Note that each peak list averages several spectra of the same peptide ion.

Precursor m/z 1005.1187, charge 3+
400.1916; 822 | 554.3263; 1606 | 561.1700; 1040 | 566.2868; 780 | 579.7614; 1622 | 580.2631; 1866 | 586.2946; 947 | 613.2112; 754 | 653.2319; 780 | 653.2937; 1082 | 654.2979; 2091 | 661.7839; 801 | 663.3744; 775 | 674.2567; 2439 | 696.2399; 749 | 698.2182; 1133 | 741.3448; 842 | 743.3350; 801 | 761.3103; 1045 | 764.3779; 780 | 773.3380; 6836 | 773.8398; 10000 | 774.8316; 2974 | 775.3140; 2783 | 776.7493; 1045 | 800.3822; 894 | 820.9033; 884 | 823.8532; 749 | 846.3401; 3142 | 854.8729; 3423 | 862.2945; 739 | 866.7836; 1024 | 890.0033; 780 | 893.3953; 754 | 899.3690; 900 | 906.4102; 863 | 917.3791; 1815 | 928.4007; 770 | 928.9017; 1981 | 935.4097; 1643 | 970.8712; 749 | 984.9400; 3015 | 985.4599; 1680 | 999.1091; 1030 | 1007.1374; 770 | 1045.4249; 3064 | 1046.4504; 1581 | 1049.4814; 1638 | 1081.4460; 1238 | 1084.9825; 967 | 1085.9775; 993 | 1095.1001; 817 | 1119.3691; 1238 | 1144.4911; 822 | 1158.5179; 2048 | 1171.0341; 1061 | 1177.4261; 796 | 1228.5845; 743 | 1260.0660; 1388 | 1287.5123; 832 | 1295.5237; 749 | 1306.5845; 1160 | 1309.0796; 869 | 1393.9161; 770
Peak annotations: {"554.3263": "y4", "561.1700": "b5", "674.2567": "b6", "741.3448": "y12-CH4SO++", "773.3380": "y12++", "773.8398": "y12++ M+1", "775.3140": "b7", "846.3401": "b8", "854.8729": "y13++", "899.3690": "b9-H2O", "917.3791": "b9", "928.4007": "y14++", "984.9400": "y15++", "999.1091": "p-H2O+++", "1045.4249": "b10", "1158.5179": "b11"}
Best candidate: SDQDDLTAAQIFYPC(cam)M(ox)QC(cam)ADIFFLK, probability 90%
PTMs: carbamidomethylation on C15, oxidation on M16 and carbamidomethylation on C18 | Monoisotopic mass: 3012.3344 Da | Share of listed intensity explained: 46% | Cleavages seen: 10 of 24 | Residues the ladder does not order: S1-D5, P14-I21, F22-K25

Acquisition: The biological material was derived from Zea mays. Which fragmentation method? CID.